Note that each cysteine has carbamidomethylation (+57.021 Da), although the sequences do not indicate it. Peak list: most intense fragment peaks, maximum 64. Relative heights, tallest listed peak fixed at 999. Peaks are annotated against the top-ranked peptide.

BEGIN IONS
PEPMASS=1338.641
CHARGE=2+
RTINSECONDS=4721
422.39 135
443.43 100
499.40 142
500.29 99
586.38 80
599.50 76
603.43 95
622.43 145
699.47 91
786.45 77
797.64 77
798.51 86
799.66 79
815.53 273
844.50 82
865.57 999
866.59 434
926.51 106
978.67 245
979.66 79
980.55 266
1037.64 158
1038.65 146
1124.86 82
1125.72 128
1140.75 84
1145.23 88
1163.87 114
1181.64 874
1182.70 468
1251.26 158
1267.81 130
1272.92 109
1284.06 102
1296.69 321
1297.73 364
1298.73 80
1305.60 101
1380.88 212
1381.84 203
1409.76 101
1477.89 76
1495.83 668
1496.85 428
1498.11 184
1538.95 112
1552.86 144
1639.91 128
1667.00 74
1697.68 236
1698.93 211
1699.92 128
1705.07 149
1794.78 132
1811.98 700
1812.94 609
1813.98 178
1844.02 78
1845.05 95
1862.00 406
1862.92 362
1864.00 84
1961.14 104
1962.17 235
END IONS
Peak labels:
422.39,y3
622.43,y5
865.57,y7
980.55,y8
1037.64,y9
1181.64,y11
1296.69,y12
1409.76,y13
1538.95,y14
1862.00,y16
1961.14,y17
603.43,b5
815.53,b7
978.67,b8
1267.81,b10
1380.88,b11
1495.83,b12
1552.86,b13
1639.91,b14
1811.98,b16
1844.02,y16-H2O
586.38,b5-NH3
699.47,b6-NH3
797.64,b7-H2O
798.51,b7-NH3
1477.89,b12-H2O
866.59,y7 iso1
979.66,b8 iso1
1182.70,y11 iso1
1381.84,b11 iso1
1496.85,b12 iso1
1812.94,b16 iso1
1845.05,y16-H2O iso1
1862.92,y16 iso1
Proposed peptides: {"AKQQFLVYCEIDGSGN[Deamidated]GWTVFQK": "near certain"}
Modifications: deamidation on N16
Formula: C121H178N30O37S
Calculated monoisotopic mass: 2675.2690 Da
Intensity explained: 70%
Bond coverage: 14 of 22

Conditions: The origin of the sample is Ovis aries. Conditions of this sample: strain: Ile-de-France; material: granulosa cells from preovulatory follicles; fraction: gel band 2. Enzyme used for proteolysis: trypsin. MS instrument: LTQ Orbitrap Velos. Fragments were measured at unit resolution, so match them within 0.5 m/z.